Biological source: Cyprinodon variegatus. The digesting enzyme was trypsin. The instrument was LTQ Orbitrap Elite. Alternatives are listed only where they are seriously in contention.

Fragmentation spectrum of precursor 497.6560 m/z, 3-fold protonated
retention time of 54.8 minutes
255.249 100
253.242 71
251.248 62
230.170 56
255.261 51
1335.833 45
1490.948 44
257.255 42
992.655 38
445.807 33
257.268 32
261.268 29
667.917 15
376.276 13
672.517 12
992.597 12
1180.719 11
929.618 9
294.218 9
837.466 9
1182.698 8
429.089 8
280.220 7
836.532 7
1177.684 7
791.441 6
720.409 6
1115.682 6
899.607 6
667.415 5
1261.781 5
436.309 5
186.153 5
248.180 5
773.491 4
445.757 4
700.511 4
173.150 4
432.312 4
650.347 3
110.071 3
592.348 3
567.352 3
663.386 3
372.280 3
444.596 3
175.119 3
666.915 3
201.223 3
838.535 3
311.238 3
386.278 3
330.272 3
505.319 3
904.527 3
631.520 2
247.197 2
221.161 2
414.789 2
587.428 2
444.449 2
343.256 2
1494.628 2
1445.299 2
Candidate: [+229.1629]-K[+229.1629]AIGASEK[+229.1629]
Assignment confidence: good
Also possible: [+229.1629]-K[+229.1629]IAGASEK[+229.1629] - speculative
Two adjacent residues could be the other way round.
PTMs: a TMT 6/10/11-plex tag on the N-terminus, a TMT 6/10/11-plex tag on K1 and a TMT 6/10/11-plex tag on K8
Intensity explained: 18%
Bond coverage: 6 of 7
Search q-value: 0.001
Organism: Cyprinodon variegatus
Measured neutral mass: 1489.946 Da
Residues whose order the peaks leave open: A2-I3
Assigned peaks (first sequence): 230.170 tag ion; 294.218 b(1)²⁺; 376.276 y(1); 386.278 b(3)²⁺; 414.789 b(4)²⁺; 505.319 y(2); 587.428 b(1); 592.348 y(3); 663.386 y(4); 720.409 y(5); 899.607 b(5); 904.527 y(7); 1115.682 b(7); 1490.948 precursor